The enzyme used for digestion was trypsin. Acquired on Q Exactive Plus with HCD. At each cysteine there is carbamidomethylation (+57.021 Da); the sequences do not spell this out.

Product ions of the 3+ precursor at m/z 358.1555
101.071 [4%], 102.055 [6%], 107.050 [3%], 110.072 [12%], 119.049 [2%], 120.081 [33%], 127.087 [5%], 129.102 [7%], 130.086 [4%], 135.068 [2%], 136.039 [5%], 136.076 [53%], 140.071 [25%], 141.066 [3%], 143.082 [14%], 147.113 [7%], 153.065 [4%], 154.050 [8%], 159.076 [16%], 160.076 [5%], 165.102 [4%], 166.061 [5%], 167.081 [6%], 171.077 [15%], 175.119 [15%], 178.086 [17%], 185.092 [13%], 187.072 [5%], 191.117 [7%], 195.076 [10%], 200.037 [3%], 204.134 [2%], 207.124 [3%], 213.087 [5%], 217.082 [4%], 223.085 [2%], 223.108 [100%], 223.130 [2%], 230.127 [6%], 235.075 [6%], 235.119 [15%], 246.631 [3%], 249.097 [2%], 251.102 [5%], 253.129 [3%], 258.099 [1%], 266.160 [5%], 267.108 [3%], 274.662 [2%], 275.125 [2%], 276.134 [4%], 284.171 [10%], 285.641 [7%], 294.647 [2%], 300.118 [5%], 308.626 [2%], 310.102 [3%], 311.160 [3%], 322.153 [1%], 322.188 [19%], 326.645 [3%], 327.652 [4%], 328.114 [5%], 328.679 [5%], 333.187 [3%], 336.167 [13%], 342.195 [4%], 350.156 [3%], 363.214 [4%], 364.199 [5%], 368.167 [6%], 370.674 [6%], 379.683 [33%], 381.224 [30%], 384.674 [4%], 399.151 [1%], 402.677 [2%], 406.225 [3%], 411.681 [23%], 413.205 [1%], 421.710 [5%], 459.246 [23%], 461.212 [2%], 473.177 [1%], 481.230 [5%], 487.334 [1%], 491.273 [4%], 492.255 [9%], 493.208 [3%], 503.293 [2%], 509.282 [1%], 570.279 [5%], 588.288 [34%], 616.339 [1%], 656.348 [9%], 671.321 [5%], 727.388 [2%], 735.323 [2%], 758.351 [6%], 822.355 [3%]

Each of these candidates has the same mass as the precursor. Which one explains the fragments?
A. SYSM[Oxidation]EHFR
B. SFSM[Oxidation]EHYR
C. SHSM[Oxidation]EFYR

The answer is SYSM[Oxidation]EHFR, option A. Count the b and y ions that match: 12 for A, 2 for B and 2 for C.

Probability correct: 99%
Fragment annotation: 223.108 = a2+, 136.076 = Y immonium, 588.288 = y4+, 379.683 = y6-CH4SO++, 120.081 = F immonium, 459.246 = y3+, 411.681 = y6++, 322.188 = y2+, 175.119 = y1+, 336.167 = y5-CH4SO++, 110.072 = H immonium, 285.641 = y4-H2O++, 368.167 = y5++, 102.055 = E immonium, 230.127 = y3++, 235.075 = SM[Oxidation] internal, 251.102 = b2+, 570.279 = y4-H2O+, 671.321 = y5-CH4SO+, 267.108 = EH internal, 822.355 = y6+, 493.208 = y7++, 249.097 = EH-H2O internal, 461.212 = y7-CH4SO++, 735.323 = y5+, 294.647 = y4++, 402.677 = y6-H2O++
Probable second peptide in the scan: ETDAFQPHK (3+, m/z 358.17): 147.113 = y1+, 284.171 = y2+, 381.224 = y3+, 509.282 = y4+, 656.348 = y5+, 727.388 = y6+